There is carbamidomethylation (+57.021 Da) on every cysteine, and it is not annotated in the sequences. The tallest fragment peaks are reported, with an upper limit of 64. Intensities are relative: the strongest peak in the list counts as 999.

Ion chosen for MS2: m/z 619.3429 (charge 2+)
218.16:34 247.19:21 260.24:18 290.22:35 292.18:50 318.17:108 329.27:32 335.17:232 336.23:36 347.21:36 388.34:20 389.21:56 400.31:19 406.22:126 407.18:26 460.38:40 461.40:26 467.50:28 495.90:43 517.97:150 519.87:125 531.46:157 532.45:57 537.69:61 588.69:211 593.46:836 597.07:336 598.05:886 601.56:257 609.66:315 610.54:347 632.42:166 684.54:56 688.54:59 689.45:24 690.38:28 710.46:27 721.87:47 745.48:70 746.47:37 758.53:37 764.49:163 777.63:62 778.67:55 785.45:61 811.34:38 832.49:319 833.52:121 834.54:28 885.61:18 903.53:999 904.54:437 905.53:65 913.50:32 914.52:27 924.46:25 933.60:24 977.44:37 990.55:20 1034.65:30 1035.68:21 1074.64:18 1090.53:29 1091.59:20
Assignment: YK[Carbamyl]ASITALEAK (strong) or [Carbamyl]-YKASITALEAK (very weak)
Modifications: carbamylation on K2
Molecular formula: C55H92N14O18
Precursor mass error: -0.1 ppm
Intensity explained: 44%
Taxon: Homo sapiens
Fragment annotation for the leading candidate:
y2	218.16
b2-NH3	318.17
y3-H2O	329.27
b2	335.17
y3	347.21
b3-NH3	389.21
b3	406.22
b3 13C	407.18
y4	460.38
y5	531.46
y5 13C	532.45
prec-H2O 2+	610.54
y6	632.42
b6-NH3	690.38
y7	745.48
y7 13C	746.47
y8	832.49
y8 13C	833.52
y9-H2O	885.61
y9	903.53
y9 13C	904.54
b10	1091.59

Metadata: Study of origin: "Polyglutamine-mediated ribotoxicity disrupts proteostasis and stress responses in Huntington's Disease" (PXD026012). The study covers Homo sapiens and Mus musculus. Sample details: method: CID, ion trap MS/MS peak list (MaxQuant). Proteolytic enzyme: trypsin. Fragment tolerance: 0.5 m/z.